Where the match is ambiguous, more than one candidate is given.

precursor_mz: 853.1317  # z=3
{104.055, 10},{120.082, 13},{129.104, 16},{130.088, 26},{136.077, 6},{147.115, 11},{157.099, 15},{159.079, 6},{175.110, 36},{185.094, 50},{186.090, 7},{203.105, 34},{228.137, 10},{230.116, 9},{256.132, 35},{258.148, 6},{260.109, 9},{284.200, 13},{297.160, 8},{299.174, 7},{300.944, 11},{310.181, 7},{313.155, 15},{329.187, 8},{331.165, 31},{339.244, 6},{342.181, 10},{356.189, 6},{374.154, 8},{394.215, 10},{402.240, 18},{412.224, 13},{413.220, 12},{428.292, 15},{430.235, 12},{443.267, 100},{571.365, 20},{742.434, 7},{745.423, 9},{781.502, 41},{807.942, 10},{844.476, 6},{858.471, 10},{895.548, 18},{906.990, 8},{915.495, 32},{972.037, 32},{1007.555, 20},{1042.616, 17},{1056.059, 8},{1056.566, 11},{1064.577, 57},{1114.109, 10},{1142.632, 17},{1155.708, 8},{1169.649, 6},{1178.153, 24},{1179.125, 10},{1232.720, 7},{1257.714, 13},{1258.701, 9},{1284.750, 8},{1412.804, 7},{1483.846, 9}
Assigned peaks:
immonium M: 104.055
immonium F: 120.082
y1-H2O: 129.104
y1-NH3: 130.088
y1: 147.115
GV internal: 157.099
a2: 175.110
b2-H2O: 185.094
NA internal: 186.090
b2: 203.105
LN internal: 228.137
TAG internal: 230.116
b3-H2O: 256.132
y2-NH3: 258.148
PAQ internal: 297.160
NAL internal: 299.174
b4-H2O: 313.155
y3-NH3: 329.187
b4: 331.165
PIK internal: 339.244
AGVN internal: 342.181
a5: 402.240
b5-H2O: 412.224
NALN internal: 413.220
b5: 430.235
y4: 443.267
y5: 571.365
y13 2+: 742.434
y7: 781.502
y14 2+: 807.942
y15 2+: 858.471
y8: 895.548
y16 2+: 915.495
y17 2+: 972.037
y18 2+: 1007.555
y9: 1042.616
y19-NH3 2+: 1056.059
y19-NH3 2+ isotope: 1056.566
y19 2+: 1064.577
y20 2+: 1114.109
y21 2+: 1142.632
y10: 1155.708
y22 2+: 1178.153
y11: 1284.750
y12: 1412.804
y13: 1483.846
Leading candidate: TTAGVNALNTMAQELFNPIKPAQK, probability 0.99
Calculated mass: 2556.3370 Da; Mass error: +14.2 ppm; Share of listed intensity explained: 85%; Measured neutral mass: 2556.373 Da

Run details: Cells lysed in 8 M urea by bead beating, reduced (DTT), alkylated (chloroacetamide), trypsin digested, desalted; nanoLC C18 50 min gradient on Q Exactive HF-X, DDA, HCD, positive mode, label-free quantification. Experimental condition: material: bacterial cells; medium: meat simulation medium; time: exponential growth phase. Proteolysis was carried out with trypsin. Tandem mass spectra were obtained on Q Exactive HF-X by means of HCD fragmentation.